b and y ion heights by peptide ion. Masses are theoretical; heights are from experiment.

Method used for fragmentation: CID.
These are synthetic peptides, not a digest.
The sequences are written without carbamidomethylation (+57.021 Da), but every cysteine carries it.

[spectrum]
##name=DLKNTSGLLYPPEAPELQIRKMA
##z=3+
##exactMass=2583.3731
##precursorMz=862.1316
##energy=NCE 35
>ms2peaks
357.2133 ... 2 b3+,
373.7207 ... 2 y6++,
415.2243 ... 2 b8++,
471.2562 ... 3 b4+,
505.2915 ... 3 y4+,
543.3104 ... 5 y9++,
553.2980 ... 1 b10++,
572.3038 ... 3 b5+,
578.8290 ... 5 y10++,
601.8244 ... 3 b11++,
618.3755 ... 3 y5+,
643.3503 ... 5 y11++,
650.3508 ... 2 b12++,
659.3359 ... 3 b6+,
691.8766 ... 6 y12++,
714.8721 ... 6 b13++,
716.3574 ... 4 b7+,
740.4030 ... 100 y13++,
746.4341 ... 9 y6+,
750.3907 ... 3 b14++,
798.9171 ... 13 b15++,
821.9347 ... 16 y14++,
829.4414 ... 16 b8+,
878.4767 ... 6 y15++,
919.9803 ... 3 b17++,
935.0188 ... 6 y16++,
942.5255 ... 7 b9+,
963.5295 ... 14 y17++,
988.5608 ... 5 y8+,
1007.0455 ... 11 y18++,
1040.5516 ... 3 b19++,
1057.5693 ... 16 y19++,
1085.6135 ... 12 y9+,
1105.5887 ... 20 b10+,
1114.5908 ... 28 y20++,
1118.6023 ... 4 b20++,
1156.6506 ... 4 y10+,
1178.6383 ... 4 y21++,
1182.6498 ... 7 b21++,
1202.6416 ... 1 b11+,
1235.1803 ... 1 y22++,
1285.6932 ... 1 y11+,
1382.7461 ... 5 y12+,
1479.7988 ... 8 y13+,
1499.7740 ... 1 b14+

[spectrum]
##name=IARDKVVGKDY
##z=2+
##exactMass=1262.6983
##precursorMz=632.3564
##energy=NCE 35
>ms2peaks
297.1081 ... 1 y2+,
341.2296 ... 3 b3+,
391.7478 ... 2 b7++,
425.2031 ... 5 y3+,
456.2565 ... 16 b4+,
482.2245 ... 19 y4+,
484.3060 ... 100 b9++,
540.2958 ... 2 y9++,
541.8195 ... 96 b10++,
575.8144 ... 3 y10++,
581.2930 ... 11 y5+,
584.3515 ... 20 b5+,
680.3614 ... 3 y6+,
683.4199 ... 16 b6+,
782.4883 ... 45 b7+,
808.4564 ... 10 y7+,
839.5098 ... 15 b8+,
923.4833 ... 3 y8+,
967.6047 ... 2 b9+

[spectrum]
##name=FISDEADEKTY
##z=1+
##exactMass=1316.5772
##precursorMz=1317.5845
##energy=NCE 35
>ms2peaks
411.2238 ... 1 y3+,
463.2187 ... 2 b4+,
540.2664 ... 8 y4+,
592.2613 ... 4 b5+,
655.2933 ... 5 y5+,
663.2985 ... 5 b6+,
726.3304 ... 5 y6+,
778.3254 ... 17 b7+,
855.3730 ... 13 y7+,
907.3680 ... 27 b8+,
970.4000 ... 4 y8+,
1035.4629 ... 24 b9+,
1057.4320 ... 13 y9+,
1136.5106 ... 100 b10+,
1170.5161 ... 2 y10+

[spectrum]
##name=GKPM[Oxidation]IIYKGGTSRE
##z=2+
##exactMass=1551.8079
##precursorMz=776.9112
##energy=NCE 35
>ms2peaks
543.2960 ... 1 b5+,
549.2627 ... 2 y5+,
606.2842 ... 13 y6+,
656.3800 ... 2 b6+,
684.3530 ... 100 y12++,
703.3846 ... 6 b13++,
734.3792 ... 7 y7+,
819.4433 ... 2 b7+,
897.4424 ... 13 y8+,
947.5383 ... 3 b8+,
1010.5266 ... 10 y9+,
1123.6106 ... 4 y10+,
1367.6987 ... 2 y12+

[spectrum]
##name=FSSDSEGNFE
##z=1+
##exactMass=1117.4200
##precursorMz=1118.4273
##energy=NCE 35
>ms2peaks
437.1667 ... 2 b4+,
524.1987 ... 3 b5+,
595.2358 ... 7 y5+,
653.2413 ... 7 b6+,
682.2679 ... 10 y6+,
710.2628 ... 6 b7+,
797.2948 ... 3 y7+,
824.3057 ... 25 b8+,
884.3268 ... 13 y8+,
971.3589 ... 100 y9+

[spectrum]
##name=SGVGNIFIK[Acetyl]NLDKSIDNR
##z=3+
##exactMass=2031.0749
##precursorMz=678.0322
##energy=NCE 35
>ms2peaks
244.1292 ... 3 b3+,
289.1619 ... 15 y2+,
301.1506 ... 2 b4+,
366.7036 ... 2 y6++,
404.1888 ... 5 y3+,
415.1936 ... 2 b5+,
424.2170 ... 2 y7++,
517.2729 ... 2 y4+,
528.2776 ... 10 b6+,
537.7805 ... 8 y9++,
604.3049 ... 5 y5+,
622.8333 ... 19 y10++,
732.3999 ... 3 y6+,
752.9095 ... 100 y12++,
758.4119 ... 2 b14++,
788.4301 ... 2 b8+,
809.4516 ... 21 y13++,
814.9540 ... 2 b15++,
847.4268 ... 1 y7+,
866.4730 ... 28 y14++,
872.4674 ... 19 b16++,
894.9838 ... 100 y15++,
944.5180 ... 8 y16++,
958.5356 ... 2 b9+,
973.0287 ... 2 y17++,
1074.5538 ... 1 y9+,
1300.6896 ... 2 b12+

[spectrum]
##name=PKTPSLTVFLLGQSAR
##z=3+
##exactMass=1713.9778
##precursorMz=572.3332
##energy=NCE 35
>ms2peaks
175.1190 ... 3 y1+,
226.1550 ... 5 b2+,
246.1561 ... 5 y2+,
259.6377 ... 2 y5++,
316.1797 ... 3 y6++,
327.2027 ... 3 b3+,
333.1881 ... 9 y3+,
372.7218 ... 2 y7++,
412.7475 ... 9 b8++,
446.2560 ... 5 y8++,
461.2467 ... 19 y4+,
486.2816 ... 10 b9++,
495.7902 ... 10 y9++,
511.2875 ... 3 b5+,
518.2681 ... 100 y5+,
542.8237 ... 29 b10++,
546.3140 ... 5 y10++,
599.3657 ... 62 b11++,
624.3715 ... 5 b6+,
627.8765 ... 12 b12++,
631.3522 ... 40 y6+,
691.9058 ... 12 b13++,
694.8984 ... 3 y13++,
725.4192 ... 5 b7+,
735.4218 ... 19 b14++,
744.4363 ... 14 y7+,
745.4223 ... 5 y14++,
770.9403 ... 9 b15++,
824.4876 ... 7 b8+,
891.5047 ... 9 y8+,
971.5560 ... 3 b9+,
1084.6401 ... 3 b10+

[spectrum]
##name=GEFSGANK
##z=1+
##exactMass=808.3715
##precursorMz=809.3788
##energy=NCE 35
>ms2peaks
261.1557 ... 13 y2+,
332.1928 ... 7 y3+,
334.1397 ... 5 b3+,
389.2143 ... 16 y4+,
421.1718 ... 4 b4+,
476.2463 ... 28 y5+,
478.1932 ... 9 b5+,
549.2303 ... 14 b6+,
623.3148 ... 100 y6+,
663.2733 ... 8 b7+,
752.3574 ... 2 y7+

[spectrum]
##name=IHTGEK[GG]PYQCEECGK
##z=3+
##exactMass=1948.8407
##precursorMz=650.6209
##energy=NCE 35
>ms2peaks
204.1343 ... 2 y2+,
251.1503 ... 36 b2+,
352.1979 ... 6 b3+,
364.1649 ... 9 y3+,
390.7036 ... 3 b6++,
391.6440 ... 3 y6++,
439.2299 ... 1 b7++,
455.6733 ... 6 y7++,
493.2075 ... 9 y4+,
520.7616 ... 13 b8++,
537.2050 ... 3 y8++,
538.2620 ... 6 b5+,
584.7909 ... 13 b9++,
585.7313 ... 56 y9++,
622.2501 ... 12 y5+,
664.8062 ... 2 b10++,
706.8003 ... 28 y10++,
729.3275 ... 3 b11++,
771.3216 ... 2 y11++,
780.3999 ... 14 b6+,
782.2808 ... 42 y6+,
793.8488 ... 7 b12++,
799.8323 ... 41 y12++,
850.3561 ... 100 y13++,
873.8641 ... 3 b13++,
902.3749 ... 3 b14++,
910.3394 ... 20 y7+,
918.8856 ... 4 y14++,
1040.5160 ... 3 b8+,
1073.4027 ... 3 y8+,
1170.4554 ... 20 y9+

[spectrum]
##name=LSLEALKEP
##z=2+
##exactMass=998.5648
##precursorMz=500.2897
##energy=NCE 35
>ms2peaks
201.1234 ... 4 b2+,
245.1132 ... 13 y2+,
314.2074 ... 4 b3+,
343.6896 ... 2 y6++,
373.2082 ... 26 y3+,
378.2367 ... 13 b7++,
400.2316 ... 12 y7++,
443.2500 ... 37 b4+,
443.7477 ... 9 y8++,
486.2922 ... 21 y4+,
514.2871 ... 4 b5+,
557.3293 ... 26 y5+,
627.3712 ... 33 b6+,
686.3719 ... 11 y6+,
755.4662 ... 32 b7+,
799.4560 ... 8 y7+,
884.5088 ... 100 b8+,
886.4880 ... 7 y8+

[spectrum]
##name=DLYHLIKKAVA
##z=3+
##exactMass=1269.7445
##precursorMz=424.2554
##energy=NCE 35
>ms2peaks
229.1183 ... 4 b2+,
371.7629 ... 2 y7++,
388.2554 ... 1 y4+,
440.2924 ... 7 y8++,
516.3504 ... 2 y5+,
521.8240 ... 100 y9++,
578.3661 ... 3 y10++,
591.3557 ... 3 b10++,
629.4344 ... 1 y6+,
742.5186 ... 2 y7+

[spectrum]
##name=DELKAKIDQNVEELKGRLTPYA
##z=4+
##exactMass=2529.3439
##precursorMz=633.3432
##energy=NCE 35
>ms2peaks
245.0768 ... 9 b2+,
253.1183 ... 3 y2+,
350.1711 ... 13 y3+,
358.1609 ... 4 b3+,
399.7396 ... 2 b7++,
451.2187 ... 8 y4+,
453.2638 ... 5 y8++,
457.2531 ... 9 b8++,
486.2558 ... 2 b4+,
504.9229 ... 1 b13+++,
509.8058 ... 26 y9++,
521.2824 ... 2 b9++,
539.9580 ... 2 y14+++,
542.6176 ... 2 b14+++,
557.2930 ... 5 b5+,
564.3028 ... 2 y5+,
574.3271 ... 7 y10++,
578.3038 ... 5 b10++,
585.3159 ... 2 b15+++,
604.3230 ... 100 b16+++,
615.9950 ... 5 y16+++,
638.8484 ... 2 y11++,
656.3568 ... 3 b17+++,
658.6934 ... 3 y17+++,
682.3724 ... 8 y18+++,
685.3879 ... 5 b6+,
688.3826 ... 8 y12++,
692.3594 ... 7 b12++,
694.0514 ... 3 b18+++,
720.4039 ... 2 y6+,
725.0707 ... 39 y19+++,
727.7339 ... 44 b19+++,
745.4041 ... 11 y13++,
756.8807 ... 37 b13++,
760.0849 ... 4 b20+++,
762.7654 ... 40 y20+++,
777.4254 ... 20 y7+,
798.4720 ... 4 b7+,
805.7796 ... 11 y21+++,
809.4334 ... 19 y14++,
813.4227 ... 5 b14++,
814.4393 ... 17 b21+++,
866.9468 ... 11 y15++,
877.4702 ... 1 b15++,
905.5203 ... 5 y8+,
913.4989 ... 4 b8+,
923.4889 ... 5 y16++,
987.5364 ... 2 y17++,
1023.0549 ... 3 y18++,
1041.5575 ... 1 b9+,
1091.0973 ... 1 b19++,
1155.6005 ... 2 b10+

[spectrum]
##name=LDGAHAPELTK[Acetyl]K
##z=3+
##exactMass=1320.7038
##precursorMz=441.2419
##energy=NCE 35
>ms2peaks
209.6366 ... 1 y3++,
229.1183 ... 15 b2+,
266.1787 ... 2 y4++,
283.1401 ... 2 b6++,
379.2263 ... 10 y6++,
396.1878 ... 5 b8++,
414.7449 ... 5 y7++,
418.2660 ... 9 y3+,
452.7298 ... 2 b9++,
483.2744 ... 3 y8++,
494.2358 ... 2 b5+,
518.7929 ... 2 y9++,
531.3501 ... 7 y4+,
547.3036 ... 100 y10++,
565.2729 ... 4 b6+,
588.3064 ... 1 b11++,
604.8171 ... 32 y11++,
660.3926 ... 2 y5+,
757.4454 ... 3 y6+,
791.3682 ... 2 b8+

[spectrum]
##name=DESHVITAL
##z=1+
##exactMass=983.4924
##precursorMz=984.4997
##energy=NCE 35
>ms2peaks
469.1678 ... 17 b4+,
568.2361 ... 72 b5+,
653.3981 ... 12 y6+,
681.3203 ... 86 b6+,
740.4301 ... 12 y7+,
782.3679 ... 40 b7+,
853.4050 ... 100 b8+,
869.4727 ... 2 y8+